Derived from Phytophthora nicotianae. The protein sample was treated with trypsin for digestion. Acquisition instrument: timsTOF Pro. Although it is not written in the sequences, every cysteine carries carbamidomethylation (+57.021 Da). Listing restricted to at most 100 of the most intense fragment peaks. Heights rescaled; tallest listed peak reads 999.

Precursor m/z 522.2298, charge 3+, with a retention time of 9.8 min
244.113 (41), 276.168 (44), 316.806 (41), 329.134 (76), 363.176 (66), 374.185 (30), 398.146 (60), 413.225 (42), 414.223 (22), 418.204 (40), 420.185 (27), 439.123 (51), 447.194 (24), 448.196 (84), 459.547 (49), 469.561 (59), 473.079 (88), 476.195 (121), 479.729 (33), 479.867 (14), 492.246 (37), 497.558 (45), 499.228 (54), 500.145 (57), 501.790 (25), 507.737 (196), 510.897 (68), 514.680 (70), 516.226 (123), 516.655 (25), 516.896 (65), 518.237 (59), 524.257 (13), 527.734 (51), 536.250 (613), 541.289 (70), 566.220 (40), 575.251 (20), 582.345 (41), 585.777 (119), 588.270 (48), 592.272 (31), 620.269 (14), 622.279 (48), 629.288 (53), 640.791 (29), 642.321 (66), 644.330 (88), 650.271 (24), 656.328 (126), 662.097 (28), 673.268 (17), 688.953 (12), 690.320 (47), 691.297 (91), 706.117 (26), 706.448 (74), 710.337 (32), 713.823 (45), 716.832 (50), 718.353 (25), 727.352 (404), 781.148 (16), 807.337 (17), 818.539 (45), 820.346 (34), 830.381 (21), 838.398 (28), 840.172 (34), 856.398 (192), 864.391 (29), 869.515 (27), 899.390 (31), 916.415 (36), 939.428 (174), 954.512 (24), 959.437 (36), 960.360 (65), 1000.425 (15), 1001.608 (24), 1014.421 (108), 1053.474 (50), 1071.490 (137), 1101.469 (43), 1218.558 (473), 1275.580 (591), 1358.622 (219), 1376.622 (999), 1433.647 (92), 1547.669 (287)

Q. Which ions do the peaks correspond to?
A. 276.168: y2 +TR; 413.225: y3 +H; 541.289: y4 +Q; 727.352: y6 +AD; 856.398: y7 +E; 507.737: y9++ +GT; 1071.490: y10 +G; 536.250: y10++; 1218.558: y11 +F; 1275.580: y12 +G; 1376.622: y13 +T; 459.547: y13+++; 524.257: y4-NH3; 420.185: y7-NH3++; 939.428: y8-H2O; 499.228: y9-NH3++; 1053.474: y10-H2O; 527.734: y10-NH3++; 629.288: y12-H2O++; 1358.622: y13-H2O; 329.134: b4-H2O; 476.195: b5-H2O; 691.297: b8-H2O; 516.226: p-H2O+++

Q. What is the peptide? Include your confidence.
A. GMTGFGGTEADQHTR (99%)